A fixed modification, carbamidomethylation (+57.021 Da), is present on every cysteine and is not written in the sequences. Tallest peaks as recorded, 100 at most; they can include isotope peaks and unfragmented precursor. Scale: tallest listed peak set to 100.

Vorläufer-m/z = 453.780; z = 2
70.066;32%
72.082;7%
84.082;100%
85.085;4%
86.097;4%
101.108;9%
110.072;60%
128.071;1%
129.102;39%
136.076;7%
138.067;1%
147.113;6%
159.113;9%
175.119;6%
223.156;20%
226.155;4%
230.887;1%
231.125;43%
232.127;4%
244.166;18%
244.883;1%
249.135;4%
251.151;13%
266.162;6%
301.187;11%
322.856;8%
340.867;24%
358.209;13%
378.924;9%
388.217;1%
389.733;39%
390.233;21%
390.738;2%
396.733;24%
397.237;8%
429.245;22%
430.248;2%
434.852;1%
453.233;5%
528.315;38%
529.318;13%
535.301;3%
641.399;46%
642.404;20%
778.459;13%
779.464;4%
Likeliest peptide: KHIVAGGPK - very strong, 99%
Modified residues: none; Molecular formula: C41H71N13O10; Intensity explained: 79%; Cleavages seen: 8 of 8; Neutral mass: 905.545 Da; Stretches of unproven order: none
Fragment assignments: 70.066 (P immonium), 72.082 (V immonium), 84.082 (K-NH3 immonium), 85.085 (K-NH3 immonium M+1), 86.097 (L/I immonium), 101.108 (a1), 110.072 (H immonium), 129.102 (y1-H2O), 147.113 (y1), 223.156 (internal-HI-CO), 226.155 (y2-H2O), 244.166 (y2), 249.135 (b2-NH3), 251.151 (internal-HI), 266.162 (b2), 301.187 (y3), 358.209 (y4), 389.733 (y8^2), 390.233 (y8^2 M+1), 390.738 (y8^2 M+2), 429.245 (y5), 430.248 (y5 M+1), 528.315 (y6), 529.318 (y6 M+1), 641.399 (y7), 642.404 (y7 M+1), 778.459 (y8), 779.464 (y8 M+1)

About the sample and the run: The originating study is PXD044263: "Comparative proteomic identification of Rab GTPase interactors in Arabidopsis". Source species: Arabidopsis thaliana. Conditions of this sample: strain: Col-0; material: roots; treatment: naphthyl acetic acid; dose: 5 µM; time: 3 days after treatment (17 days growth); medium: 0.3x Murashige and Skoog, 1% sucrose, liquid; extract: anti-GFP co-immunoprecipitation of crosslinked microsomes. Protease used: trypsin. Spectrometer: Q Exactive.